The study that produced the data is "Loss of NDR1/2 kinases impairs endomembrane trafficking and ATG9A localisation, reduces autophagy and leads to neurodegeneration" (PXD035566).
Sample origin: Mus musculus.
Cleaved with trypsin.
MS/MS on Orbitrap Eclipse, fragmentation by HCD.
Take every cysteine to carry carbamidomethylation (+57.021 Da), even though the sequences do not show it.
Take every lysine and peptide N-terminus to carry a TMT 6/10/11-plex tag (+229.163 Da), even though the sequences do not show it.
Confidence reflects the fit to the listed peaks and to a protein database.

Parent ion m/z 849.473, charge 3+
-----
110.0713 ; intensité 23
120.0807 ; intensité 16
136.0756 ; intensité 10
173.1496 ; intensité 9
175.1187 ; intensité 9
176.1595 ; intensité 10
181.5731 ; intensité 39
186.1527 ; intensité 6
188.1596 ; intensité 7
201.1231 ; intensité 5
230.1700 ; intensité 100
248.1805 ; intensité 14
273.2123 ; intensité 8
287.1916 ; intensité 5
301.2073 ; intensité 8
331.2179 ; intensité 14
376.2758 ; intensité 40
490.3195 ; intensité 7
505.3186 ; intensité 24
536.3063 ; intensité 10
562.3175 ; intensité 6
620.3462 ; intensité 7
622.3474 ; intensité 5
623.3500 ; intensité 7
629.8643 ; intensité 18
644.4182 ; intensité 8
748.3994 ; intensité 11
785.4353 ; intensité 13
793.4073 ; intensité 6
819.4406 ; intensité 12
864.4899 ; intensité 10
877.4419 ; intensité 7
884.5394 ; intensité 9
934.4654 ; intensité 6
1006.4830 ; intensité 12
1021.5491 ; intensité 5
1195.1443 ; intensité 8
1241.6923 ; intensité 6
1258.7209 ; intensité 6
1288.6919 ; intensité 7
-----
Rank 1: TITVTRLEDLLQDAQDEK 0.99
PTMs: only the fixed ones | Calculated monoisotopic mass: 2545.4005 Da | Share of listed intensity explained: 53% | Bonds covered: 9 of 17 | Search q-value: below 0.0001 | Taxon: Mus musculus | Precursor neutral mass: 2545.397 Da | Order not fixed by the main ion series: I2-V4, T5-D9, L10-Q12
Ion assignments: 376.2758 y1, 505.3186 y2, 620.3462 y3, 748.3994 y4, 819.4406 y5, 934.4654 y6, 1288.6919 y9, 331.2179 b1, 644.4182 b4, 1258.7209 b9, 629.8643 b9++, 864.4899 b13++, 1021.5491 b16++, 884.5394 b6-NH3, 1241.6923 b9-NH3, 230.1700 tag ion